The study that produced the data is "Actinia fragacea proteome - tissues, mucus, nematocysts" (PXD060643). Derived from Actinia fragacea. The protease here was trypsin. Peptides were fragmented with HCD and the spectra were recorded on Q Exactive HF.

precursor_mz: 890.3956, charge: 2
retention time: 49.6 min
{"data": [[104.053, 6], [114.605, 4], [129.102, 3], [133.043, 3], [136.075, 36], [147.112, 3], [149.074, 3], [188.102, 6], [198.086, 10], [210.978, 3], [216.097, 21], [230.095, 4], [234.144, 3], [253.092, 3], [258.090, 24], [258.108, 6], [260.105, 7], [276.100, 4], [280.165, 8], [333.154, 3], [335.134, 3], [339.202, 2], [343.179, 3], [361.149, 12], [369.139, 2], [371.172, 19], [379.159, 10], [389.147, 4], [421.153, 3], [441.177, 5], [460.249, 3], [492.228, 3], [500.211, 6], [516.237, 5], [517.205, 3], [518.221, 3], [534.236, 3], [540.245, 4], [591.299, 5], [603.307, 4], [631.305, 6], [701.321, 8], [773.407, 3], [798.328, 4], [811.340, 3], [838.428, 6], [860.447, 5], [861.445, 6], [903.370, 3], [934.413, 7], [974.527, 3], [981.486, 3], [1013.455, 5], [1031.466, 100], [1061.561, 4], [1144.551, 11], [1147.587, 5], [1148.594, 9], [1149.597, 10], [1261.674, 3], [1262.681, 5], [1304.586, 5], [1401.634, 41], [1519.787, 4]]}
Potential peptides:
#1 NTYPC(+57.02)LPPMDVEESK: 99%
Chemical formula: C76H118N18O27S2; Calculated monoisotopic mass: 1778.7855 Da; Source protein: Fimbrin (LOC116306387, A0A6P8J2J9); Location: 402-416; Specificity: one end was not made by the enzyme; Residues whose order the peaks leave open: N1-T2, P8-D10
Fragment ions: y9 = 1031.466 | y12 = 1401.634 | immonium Y = 136.075 | internal PC(+57.02) = 258.090 | b2 = 216.097 | internal PC(+57.02)L = 371.172 | b3-H2O = 361.149 | y10 = 1144.551 | b2-H2O = 198.086 | b3 = 379.159 | y12^2+ = 701.321 | y8 = 934.413 | immonium M = 104.053 | a2 = 188.102 | y9-H2O = 1013.455 | internal PPMD = 441.177 | y11 = 1304.586 | y9^2+ = 516.237 | y5 = 591.299 | internal PC(+57.02)-CO = 230.095 | internal PPMDV = 540.245 | internal YPC(+57.02)L = 534.236 | immonium C(cam) = 133.043 | y1 = 147.112 | internal YPC(+57.02) = 421.153 | y4 = 492.228 | y1-H2O = 129.102 | y2 = 234.144